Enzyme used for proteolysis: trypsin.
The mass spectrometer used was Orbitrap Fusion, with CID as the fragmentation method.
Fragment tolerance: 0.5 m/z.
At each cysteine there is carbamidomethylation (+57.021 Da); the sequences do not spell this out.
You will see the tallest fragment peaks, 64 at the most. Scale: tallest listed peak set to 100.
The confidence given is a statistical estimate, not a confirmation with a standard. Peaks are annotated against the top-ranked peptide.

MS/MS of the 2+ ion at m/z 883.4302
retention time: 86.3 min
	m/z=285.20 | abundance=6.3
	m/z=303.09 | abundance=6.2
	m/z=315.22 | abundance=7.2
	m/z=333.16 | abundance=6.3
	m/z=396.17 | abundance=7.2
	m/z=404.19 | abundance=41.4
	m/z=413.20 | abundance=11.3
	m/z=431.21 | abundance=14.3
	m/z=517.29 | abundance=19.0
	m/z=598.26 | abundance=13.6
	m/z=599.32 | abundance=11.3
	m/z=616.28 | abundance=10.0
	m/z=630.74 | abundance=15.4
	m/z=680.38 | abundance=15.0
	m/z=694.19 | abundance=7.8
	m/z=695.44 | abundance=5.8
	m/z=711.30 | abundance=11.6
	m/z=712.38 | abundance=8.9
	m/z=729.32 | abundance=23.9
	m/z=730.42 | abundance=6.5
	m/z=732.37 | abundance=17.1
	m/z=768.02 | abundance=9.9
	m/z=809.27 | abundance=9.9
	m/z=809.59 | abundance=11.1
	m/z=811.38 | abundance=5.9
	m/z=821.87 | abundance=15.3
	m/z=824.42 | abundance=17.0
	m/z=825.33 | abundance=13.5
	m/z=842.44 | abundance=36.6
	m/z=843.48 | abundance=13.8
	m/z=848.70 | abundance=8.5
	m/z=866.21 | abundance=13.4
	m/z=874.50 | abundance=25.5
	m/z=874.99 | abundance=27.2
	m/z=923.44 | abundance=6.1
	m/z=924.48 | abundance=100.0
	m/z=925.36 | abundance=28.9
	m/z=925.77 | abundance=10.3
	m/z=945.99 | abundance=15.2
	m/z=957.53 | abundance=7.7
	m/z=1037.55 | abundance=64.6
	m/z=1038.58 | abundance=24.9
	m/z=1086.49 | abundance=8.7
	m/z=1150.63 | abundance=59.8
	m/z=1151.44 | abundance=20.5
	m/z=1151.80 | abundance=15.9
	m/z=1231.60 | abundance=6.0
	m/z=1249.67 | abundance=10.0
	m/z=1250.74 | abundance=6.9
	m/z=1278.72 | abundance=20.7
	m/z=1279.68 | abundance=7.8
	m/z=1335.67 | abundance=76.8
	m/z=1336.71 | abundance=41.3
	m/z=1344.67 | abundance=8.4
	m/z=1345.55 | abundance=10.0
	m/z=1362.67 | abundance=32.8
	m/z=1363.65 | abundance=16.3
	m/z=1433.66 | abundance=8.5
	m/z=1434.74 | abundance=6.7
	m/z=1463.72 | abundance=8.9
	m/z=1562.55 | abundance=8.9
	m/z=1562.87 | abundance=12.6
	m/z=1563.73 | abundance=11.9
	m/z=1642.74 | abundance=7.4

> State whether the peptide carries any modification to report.
No modifications to list.

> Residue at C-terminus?
Lysine (K)

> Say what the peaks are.
y3 = 333.16, y4 = 404.19, y5 = 517.29, y6 = 680.38, y7 = 809.59, y8 = 924.48, y9 = 1037.55, y10 = 1150.63, y11 = 1278.72, y12 = 1335.67, y13 = 1463.72, y13(2+) = 732.37, y14(2+) = 768.02, y15(2+) = 811.38, b4 = 303.09, b5 = 431.21, b7 = 616.28, b8 = 729.32, b9 = 842.44, b10 = 957.53, b11 = 1086.49, b12 = 1249.67, b13 = 1362.67, b14 = 1433.66, b15 = 1562.87, y3-H2O = 315.22, b4-H2O = 285.20, b5-H2O = 413.20, b7-H2O = 598.26, b8-H2O = 711.30, b9-H2O = 824.42, b12-H2O = 1231.60, b13-H2O = 1344.67, b13-NH3 = 1345.55, precursor-H2O(2+) = 874.50, b8 iso1 = 730.42, b9 iso1 = 843.48, y8 iso1 = 925.36, y9 iso1 = 1038.58, y10 iso1 = 1151.44, b12 iso1 = 1250.74, y11 iso1 = 1279.68, y12 iso1 = 1336.71, b13 iso1 = 1363.65, b14 iso1 = 1434.74, b15 iso1 = 1563.73

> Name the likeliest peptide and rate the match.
{"SGSAQGQLIDEYIAEGK": 0.99}